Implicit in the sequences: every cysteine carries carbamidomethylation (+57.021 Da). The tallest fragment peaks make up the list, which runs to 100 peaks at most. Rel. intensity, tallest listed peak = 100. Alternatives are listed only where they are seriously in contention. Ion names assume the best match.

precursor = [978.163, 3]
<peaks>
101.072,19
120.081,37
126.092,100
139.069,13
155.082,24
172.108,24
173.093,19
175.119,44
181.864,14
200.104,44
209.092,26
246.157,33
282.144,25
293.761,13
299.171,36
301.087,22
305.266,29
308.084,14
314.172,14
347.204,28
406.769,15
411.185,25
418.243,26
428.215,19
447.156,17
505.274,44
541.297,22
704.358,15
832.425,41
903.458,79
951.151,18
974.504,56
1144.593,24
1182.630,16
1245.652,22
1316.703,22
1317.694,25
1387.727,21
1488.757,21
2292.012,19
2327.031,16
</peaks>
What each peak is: 101.07 = a1 | 120.08 = Imm-F | 126.09 = Imm-K(ac)-NH3 | 155.08 = internal AT-H2O | 172.11 = a2 | 173.09 = internal AT | 175.12 = y1 | 200.10 = b2 | 246.16 = y2 | 282.14 = b3-NH3 | 299.17 = b3 | 314.17 = internal EIA | 347.20 = y3 | 411.19 = b4-NH3 | 418.24 = y4 | 428.22 = b4 | 505.27 = y5 | 541.30 = b5 | 704.36 = y7 | 832.43 = y8 | 903.46 = y9 | 974.50 = y10 | 1144.59 = y11 | 1245.65 = y12 | 1316.70 = y13 | 1387.73 = y14 | 1488.76 = y15
Peptide matches:
1. QAVEIAETNFQAAATAATK[Acetyl]AAQQASATAR | 90%
Modified residues: acetylation on K19
Molecular formula: C123H202N38O45
Intensity explained: 78%

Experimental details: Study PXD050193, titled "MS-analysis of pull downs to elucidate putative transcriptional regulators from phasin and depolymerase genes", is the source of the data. The sample under study is from Cupriavidus necator H16. The sample: strain: Re2058/pCB113 (derived from H16); material: promoter pull-down eluate from crude protein extract; medium: mineral salts medium with canola oil and urea; treatment: promoter DNA pull-down. Enzyme: trypsin. The experiment used Q Exactive HF as its mass spectrometer. Charge deconvolution was applied to those fragments whose charge was readable.